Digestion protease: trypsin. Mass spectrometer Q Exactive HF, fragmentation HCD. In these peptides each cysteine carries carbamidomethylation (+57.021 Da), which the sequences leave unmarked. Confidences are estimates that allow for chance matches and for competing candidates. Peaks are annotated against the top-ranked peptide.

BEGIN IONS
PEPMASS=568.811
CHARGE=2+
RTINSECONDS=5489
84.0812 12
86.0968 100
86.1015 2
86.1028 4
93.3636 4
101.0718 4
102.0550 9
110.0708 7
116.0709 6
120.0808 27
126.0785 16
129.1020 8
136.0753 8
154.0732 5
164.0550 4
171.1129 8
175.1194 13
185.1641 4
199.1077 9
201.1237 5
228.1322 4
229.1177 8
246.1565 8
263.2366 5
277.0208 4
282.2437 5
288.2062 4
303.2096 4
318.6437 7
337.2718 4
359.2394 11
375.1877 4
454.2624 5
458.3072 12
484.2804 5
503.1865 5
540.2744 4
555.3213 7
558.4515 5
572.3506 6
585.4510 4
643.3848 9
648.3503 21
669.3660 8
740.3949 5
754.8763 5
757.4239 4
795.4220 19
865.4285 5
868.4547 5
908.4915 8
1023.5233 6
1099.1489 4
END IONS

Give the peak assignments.
86.10: imm. L/I
120.08: imm. F
175.12: y_1
201.12: a_2
229.12: b_2
288.21: y_2
648.35: y_5
795.42: y_6
908.49: y_7
1023.52: y_8

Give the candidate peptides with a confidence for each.
1) LDLFSCLLR - 0.99

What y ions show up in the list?
y1, y2, y5, y6, y7 and y8.

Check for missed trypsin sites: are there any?
No missed sites.

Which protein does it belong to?
BMP/retinoic acid-inducible neural-specific protein 2 (BRINP2, Q9C0B6), residues 738 to 746; it is shared, with other genes numbering 1.

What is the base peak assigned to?
Assignment for m/z 86.0968: imm. L/I, i.e. the immonium ion of leucine or isoleucine.